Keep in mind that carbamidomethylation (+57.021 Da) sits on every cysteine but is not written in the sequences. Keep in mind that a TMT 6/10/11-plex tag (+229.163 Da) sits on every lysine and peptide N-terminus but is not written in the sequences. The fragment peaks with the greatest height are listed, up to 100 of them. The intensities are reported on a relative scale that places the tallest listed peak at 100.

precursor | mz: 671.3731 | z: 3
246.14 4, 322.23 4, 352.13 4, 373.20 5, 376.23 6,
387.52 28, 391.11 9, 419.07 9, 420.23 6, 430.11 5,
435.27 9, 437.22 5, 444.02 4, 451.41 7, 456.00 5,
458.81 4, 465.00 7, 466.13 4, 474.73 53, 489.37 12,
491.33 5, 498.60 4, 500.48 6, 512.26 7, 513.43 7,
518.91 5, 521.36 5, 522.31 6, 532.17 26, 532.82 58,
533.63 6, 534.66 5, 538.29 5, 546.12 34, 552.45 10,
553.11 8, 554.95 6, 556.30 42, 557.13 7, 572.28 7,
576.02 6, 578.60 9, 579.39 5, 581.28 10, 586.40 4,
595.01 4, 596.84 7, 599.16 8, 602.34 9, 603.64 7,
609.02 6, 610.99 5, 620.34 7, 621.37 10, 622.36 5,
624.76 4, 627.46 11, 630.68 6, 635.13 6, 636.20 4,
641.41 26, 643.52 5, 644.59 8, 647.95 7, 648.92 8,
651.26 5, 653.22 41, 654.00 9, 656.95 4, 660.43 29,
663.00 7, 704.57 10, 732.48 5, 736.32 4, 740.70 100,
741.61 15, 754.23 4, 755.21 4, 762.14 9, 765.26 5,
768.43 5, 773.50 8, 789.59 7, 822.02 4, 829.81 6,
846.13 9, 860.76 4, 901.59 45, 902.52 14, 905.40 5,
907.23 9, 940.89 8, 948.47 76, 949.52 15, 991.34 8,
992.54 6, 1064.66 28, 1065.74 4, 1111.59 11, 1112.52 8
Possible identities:
1. LLFGIQYPDSDVLFR | confident
PTMs: only the fixed ones; Monoisotopic mass: 2011.0982 Da; Precursor mass error: -0.3 ppm; Intensity explained: 39%; Bonds covered: 7 of 14; Protein: Cytochrome P450 7B1 (CYP7B1, O75881); Protein positions: 487-501; Protein's organism: Homo sapiens; Order not fixed by the main ion series: L1-G4, D9-V12, F14-R15
Assigned peaks:
322.23 y2
387.52 b5++
435.27 y3
474.73 y8++
532.82 b7++
556.30 y9++
581.28 b8++
620.34 y10++
660.43 b4
773.50 b5
846.13 b13++
901.59 b6
902.52 b6 M+1
948.47 y8
949.52 y8 M+1
1064.66 b7
1065.74 b7 M+1
1111.59 y9
1112.52 y9 M+1

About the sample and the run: Origin (species): Homo sapiens. Recorded for this sample: strain: SH-SY5Y; material: cell lysate; extract: streptavidin enrichment of probe-labelled proteins. Digestion enzyme: trypsin. Run on Orbitrap Fusion Lumos, fragmented with CID. Expect fragment mass errors of up to 0.5 m/z.